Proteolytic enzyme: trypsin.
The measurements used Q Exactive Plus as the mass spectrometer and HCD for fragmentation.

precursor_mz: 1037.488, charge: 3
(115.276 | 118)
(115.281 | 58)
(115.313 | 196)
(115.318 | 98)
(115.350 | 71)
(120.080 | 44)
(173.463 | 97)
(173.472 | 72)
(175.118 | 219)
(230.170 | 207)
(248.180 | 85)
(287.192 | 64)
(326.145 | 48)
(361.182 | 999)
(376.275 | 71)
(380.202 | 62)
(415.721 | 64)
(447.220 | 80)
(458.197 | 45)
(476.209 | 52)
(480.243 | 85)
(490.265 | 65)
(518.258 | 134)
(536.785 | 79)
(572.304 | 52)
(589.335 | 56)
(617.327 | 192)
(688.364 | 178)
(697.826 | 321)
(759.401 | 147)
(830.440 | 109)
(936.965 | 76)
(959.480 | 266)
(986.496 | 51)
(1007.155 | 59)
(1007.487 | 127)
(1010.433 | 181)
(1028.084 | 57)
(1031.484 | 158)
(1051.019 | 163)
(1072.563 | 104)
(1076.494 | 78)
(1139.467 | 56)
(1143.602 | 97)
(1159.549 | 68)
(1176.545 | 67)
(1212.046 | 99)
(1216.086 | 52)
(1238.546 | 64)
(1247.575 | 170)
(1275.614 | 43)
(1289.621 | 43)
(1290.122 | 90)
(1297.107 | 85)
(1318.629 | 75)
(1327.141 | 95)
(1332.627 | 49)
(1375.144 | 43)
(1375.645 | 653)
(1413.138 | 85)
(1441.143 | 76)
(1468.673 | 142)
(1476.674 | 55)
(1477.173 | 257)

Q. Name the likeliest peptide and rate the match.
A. (+229.16)-GC(+57.02)AVAAAELAQMAGADRVEGC(+57.02)LFGN(+0.98)GER (99%)

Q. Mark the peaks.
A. 120.080 [imm(F)]; 175.118 [y1]; 230.170 [tag ion]; 287.192 [b1]; 361.182 [y3]; 447.220 [b2]; 458.197 [y4-H2O]; 476.209 [y4]; 490.265 [a3]; 518.258 [b3]; 589.335 [a4]; 617.327 [b4]; 688.364 [b5]; 697.826 [y12(2+)]; 759.401 [b6]; 830.440 [b7]; 936.965 [b17(2+)]; 959.480 [b8]; 986.496 [b18(2+)]; 1010.433 [y9]; 1031.484 [parent-H2O(3+)]; 1051.019 [b19(2+)]; 1072.563 [b9]; 1076.494 [y20(2+)]; 1139.467 [y10]; 1143.602 [b10]; 1159.549 [b21(2+)]; 1176.545 [y22(2+)]; 1212.046 [y23(2+)]; 1216.086 [b22(2+)]; 1238.546 [y11]; 1247.575 [y24(2+)]; 1289.621 [b23(2+)]; 1290.122 [b23(2+) M+1]; 1297.107 [y25(2+)]; 1332.627 [y26(2+)]; 1375.645 [b25(2+)]; 1468.673 [b27(2+)]